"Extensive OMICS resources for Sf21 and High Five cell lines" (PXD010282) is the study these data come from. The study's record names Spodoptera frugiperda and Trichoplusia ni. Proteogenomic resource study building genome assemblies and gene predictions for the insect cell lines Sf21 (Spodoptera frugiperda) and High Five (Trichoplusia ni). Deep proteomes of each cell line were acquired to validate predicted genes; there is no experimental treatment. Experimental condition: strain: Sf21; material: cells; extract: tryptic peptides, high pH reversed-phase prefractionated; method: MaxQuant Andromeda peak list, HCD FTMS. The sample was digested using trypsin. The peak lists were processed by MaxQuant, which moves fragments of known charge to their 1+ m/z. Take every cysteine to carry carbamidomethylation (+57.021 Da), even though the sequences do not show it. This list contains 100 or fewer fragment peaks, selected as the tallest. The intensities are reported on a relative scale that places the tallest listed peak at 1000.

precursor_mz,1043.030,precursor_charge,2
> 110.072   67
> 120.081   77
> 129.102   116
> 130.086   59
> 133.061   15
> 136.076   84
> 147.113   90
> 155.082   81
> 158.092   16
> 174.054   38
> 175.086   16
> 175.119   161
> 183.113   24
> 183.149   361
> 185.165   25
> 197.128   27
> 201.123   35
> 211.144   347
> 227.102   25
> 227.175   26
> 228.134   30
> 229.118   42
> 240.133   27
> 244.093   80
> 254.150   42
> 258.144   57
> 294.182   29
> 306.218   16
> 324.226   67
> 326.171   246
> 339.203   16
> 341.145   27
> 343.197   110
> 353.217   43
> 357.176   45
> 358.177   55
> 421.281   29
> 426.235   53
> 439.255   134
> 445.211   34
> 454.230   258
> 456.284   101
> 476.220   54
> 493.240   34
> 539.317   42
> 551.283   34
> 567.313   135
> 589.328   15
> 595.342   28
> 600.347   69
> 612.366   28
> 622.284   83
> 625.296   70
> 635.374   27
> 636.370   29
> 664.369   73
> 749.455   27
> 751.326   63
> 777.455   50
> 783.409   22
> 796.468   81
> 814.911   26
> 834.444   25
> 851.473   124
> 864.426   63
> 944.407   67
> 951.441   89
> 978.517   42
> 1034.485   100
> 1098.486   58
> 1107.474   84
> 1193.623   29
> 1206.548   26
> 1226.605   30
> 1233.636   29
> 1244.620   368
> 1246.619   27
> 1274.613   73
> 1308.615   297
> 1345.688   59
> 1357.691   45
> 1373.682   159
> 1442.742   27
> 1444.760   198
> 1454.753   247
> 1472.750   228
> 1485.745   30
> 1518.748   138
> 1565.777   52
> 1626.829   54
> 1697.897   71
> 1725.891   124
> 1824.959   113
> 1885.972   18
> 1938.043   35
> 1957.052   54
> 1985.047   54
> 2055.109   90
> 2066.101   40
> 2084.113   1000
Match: IPIDQPLPIM(+15.99)SLEEW(+31.99)QK
Confidence in the match: very likely
Could also be: none found
Calculated monoisotopic mass: 2084.0500 Da | Matched intensity: 45% | Bonds covered: 12 of 16 | Neutral mass: 2084.045 Da | Residues the ladder does not order: I1-P2, P8-I9, S11-L12, W15-Q16
Marked peaks: y1-18 129.102, y1-17 130.086, y1 147.113, a2 183.149, b2 211.144, y2-17 258.144, b3-18 306.218, b3 324.226, int PID 326.171, int QPL 339.203, int DQP 341.145, int IDQ 357.176, int PIM(+15.99) 358.177, int PLPI 421.281, b4 439.255, int PIM(+15.99)S 445.211, int PIDQ 454.230, y3 493.240, a5 539.317, int PIDQP 551.283, b5 567.313, y4 622.284, a6 636.370, b6 664.369, a7 749.455, y5 751.326, b7 777.455, y7 951.441, y8-64 1034.485, y8 1098.486, y10-64 1244.620, y10 1308.615, y11-64 1357.691, y12-64 1454.753, y12 1518.748